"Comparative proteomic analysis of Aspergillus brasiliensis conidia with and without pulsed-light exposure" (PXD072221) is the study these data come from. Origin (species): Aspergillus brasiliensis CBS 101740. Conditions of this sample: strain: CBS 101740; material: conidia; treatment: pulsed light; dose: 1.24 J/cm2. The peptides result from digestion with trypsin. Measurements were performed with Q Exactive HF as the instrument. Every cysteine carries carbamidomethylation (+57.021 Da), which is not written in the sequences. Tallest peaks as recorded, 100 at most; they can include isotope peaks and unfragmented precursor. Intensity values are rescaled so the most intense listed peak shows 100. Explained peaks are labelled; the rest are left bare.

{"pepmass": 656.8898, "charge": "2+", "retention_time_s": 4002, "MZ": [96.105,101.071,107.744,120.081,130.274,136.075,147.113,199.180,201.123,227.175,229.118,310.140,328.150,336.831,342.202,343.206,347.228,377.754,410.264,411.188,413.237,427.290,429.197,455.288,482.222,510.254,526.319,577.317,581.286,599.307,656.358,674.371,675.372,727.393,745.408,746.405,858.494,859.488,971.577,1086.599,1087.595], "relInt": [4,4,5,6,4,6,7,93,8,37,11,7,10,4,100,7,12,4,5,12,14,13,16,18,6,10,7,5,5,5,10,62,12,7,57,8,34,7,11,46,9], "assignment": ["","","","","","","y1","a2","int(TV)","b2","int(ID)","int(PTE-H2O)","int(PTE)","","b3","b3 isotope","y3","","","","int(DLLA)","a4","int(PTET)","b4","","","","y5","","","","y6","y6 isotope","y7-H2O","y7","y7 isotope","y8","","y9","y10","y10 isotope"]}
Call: LIDLLAPTETVK
Reliability: high
Formula: C60H105N13O19
Explained intensity: 85%
Bond coverage: 8 of 11
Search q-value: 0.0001
From protein: Small ribosomal subunit protein uS10 domain-containing protein (ASPBRDRAFT_42462, A0A1L9UM08)
Position in protein: 87-98
Species: Aspergillus brasiliensis
Observed mass: 1311.765 Da